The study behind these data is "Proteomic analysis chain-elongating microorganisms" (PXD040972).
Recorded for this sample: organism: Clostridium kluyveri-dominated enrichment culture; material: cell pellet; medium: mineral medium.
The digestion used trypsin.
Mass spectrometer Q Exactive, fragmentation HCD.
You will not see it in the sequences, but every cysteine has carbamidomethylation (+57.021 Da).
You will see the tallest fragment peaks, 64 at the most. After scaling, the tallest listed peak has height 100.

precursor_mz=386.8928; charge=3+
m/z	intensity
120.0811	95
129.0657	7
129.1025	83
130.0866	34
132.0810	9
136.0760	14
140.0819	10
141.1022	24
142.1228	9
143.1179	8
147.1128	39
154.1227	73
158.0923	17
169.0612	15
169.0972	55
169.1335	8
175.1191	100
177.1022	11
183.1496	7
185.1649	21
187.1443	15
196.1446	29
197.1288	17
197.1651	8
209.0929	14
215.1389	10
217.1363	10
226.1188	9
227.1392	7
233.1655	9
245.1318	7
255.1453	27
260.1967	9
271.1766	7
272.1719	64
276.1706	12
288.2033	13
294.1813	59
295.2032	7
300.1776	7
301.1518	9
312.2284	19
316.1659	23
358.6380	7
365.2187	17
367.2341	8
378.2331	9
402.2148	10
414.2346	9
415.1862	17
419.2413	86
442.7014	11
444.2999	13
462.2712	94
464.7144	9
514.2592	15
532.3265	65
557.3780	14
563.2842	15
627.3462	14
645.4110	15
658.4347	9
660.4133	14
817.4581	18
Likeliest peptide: VNKGDILFPR - 0.99
Mods: none | Molecular formula: C53H87N15O14 | Calculated mass: 1157.6557 Da | Error: +0.8 ppm | Intensity explained: 36% | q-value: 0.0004 | Neutral mass: 1157.657 Da | Stretches of unproven order: V1-K3, G4-D5
Fragment assignments: 175.1191 is y_1 | 272.1719 is y_2 | 419.2413 is y_3 | 532.3265 is y_4 | 645.4110 is y_5 | 817.4581 is y_7 | 514.2592 is b_5 | 627.3462 is b_6 | 158.0923 is y_1-NH3 | 255.1453 is y_2-NH3 | 402.2148 is y_3-NH3 | 301.1518 is internal KGD | 414.2346 is internal KGDI | 120.0811 is imm(F)